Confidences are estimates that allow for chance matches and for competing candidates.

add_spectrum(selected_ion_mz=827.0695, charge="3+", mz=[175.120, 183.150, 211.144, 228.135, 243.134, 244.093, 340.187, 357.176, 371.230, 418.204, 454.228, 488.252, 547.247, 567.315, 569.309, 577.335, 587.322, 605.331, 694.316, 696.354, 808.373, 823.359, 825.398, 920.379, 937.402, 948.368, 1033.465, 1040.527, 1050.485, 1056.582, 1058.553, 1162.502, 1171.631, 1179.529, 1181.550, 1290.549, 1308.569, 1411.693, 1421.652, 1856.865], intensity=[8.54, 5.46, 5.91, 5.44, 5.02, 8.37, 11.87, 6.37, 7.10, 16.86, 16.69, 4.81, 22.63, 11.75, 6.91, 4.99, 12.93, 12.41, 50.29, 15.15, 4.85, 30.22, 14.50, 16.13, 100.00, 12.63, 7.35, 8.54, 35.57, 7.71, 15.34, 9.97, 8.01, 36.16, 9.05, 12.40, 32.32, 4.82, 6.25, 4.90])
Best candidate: LGVTSFPLENLEEINEFENER [99%]
Elemental formula: C109H167N27O39; Theoretical neutral mass: 2478.1914 Da; Precursor mass error: -1.9 ppm; Backbone bonds with an ion: 12 of 20; Protein: Tricalbin (SMACR_02980, A0A8S8ZX74); Position in protein: 512-532; Stretches of unproven order: L1-T4, S5-F6, P7-N10, N19-E20
Interpreted peaks: [(937.402, "y7"), (694.316, "y5"), (1179.529, "y9"), (1050.485, "y8"), (1308.569, "y10"), (823.359, "y6"), (547.247, "y4"), (418.204, "y3"), (454.228, "int(PLEN)"), (920.379, "y7-NH3"), (1058.553, "b10"), (696.354, "int(PLENLE)"), (587.322, "b6-H2O"), (605.331, "b6"), (340.187, "int(PLE)"), (567.315, "int(PLENL)"), (1162.502, "y9-NH3"), (175.120, "y1"), (244.093, "int(EN)"), (1171.631, "b11"), (1033.465, "y8-NH3"), (371.230, "b4"), (357.176, "int(LEN)"), (1421.652, "y11"), (211.144, "int(PL)"), (183.150, "int(PL-CO)"), (228.135, "int(NL)"), (243.134, "int(LE)"), (577.335, "a6"), (1856.865, "y15-H2O")]

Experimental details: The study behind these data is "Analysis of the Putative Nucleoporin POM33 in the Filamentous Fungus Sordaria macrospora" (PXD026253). Source organism: Sordaria macrospora. The study asks which proteins interact with the putative nucleoporin POM33 in Sordaria macrospora, and whether it anchors the STRIPAK complex. TagRFP-T pulldowns from a POM33-TagRFP-T complemented deletion strain were compared with a free TagRFP-T control strain, with three biological replicates in two independent experiments, followed by label-free quantification. The sample: material: mycelium; medium: biomalt maize medium (BMM), liquid; time: 3 days growth; extract: anti-TagRFP-T pulldown, in-gel tryptic digest. Protease for the digest: trypsin. Data acquired on Q Exactive HF. Multiply charged fragments may be listed at their singly charged m/z, since the data were charge-deconvoluted.